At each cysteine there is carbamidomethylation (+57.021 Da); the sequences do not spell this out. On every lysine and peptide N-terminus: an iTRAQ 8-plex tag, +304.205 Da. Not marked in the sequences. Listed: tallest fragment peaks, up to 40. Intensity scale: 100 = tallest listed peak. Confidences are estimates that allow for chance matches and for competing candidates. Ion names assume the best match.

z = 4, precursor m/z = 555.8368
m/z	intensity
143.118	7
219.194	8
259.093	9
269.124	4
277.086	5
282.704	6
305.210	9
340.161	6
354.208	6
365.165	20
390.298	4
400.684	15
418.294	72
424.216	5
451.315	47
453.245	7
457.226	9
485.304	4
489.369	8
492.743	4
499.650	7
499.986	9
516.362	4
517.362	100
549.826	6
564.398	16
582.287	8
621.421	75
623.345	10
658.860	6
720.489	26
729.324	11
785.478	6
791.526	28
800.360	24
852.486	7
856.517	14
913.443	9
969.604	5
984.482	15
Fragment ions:
269.124,int(PGGG)
277.086,int(EM(ox))
282.704,y2^2
305.210,whole tag
340.161,int(PGGGA)
390.298,a1
418.294,b1
451.315,y1
453.245,int(PGGGAI)
489.369,a2
517.362,b2
564.398,y2
621.421,y3
720.489,y4
785.478,b6
791.526,y5
852.486,y15^2
856.517,b7
969.604,b8
Possible sequences:
  LVPGGGAIEM(ox)ALAVGLK, 0.99
Monoisotopic mass: 2219.3173 Da | Explained intensity: 70% | Bond coverage: 10 of 16 | From protein: T-complex protein 1 subunit gamma (PHATRDRAFT_21789, B7G4D0) | Location: 420-436 | Neutral mass: 2219.318 Da

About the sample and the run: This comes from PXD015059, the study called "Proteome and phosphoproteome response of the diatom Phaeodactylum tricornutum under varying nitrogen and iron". Source organism: Phaeodactylum tricornutum. The sample: material: cells. Digestion enzyme: trypsin. The mass spectrometer was LTQ Orbitrap Velos.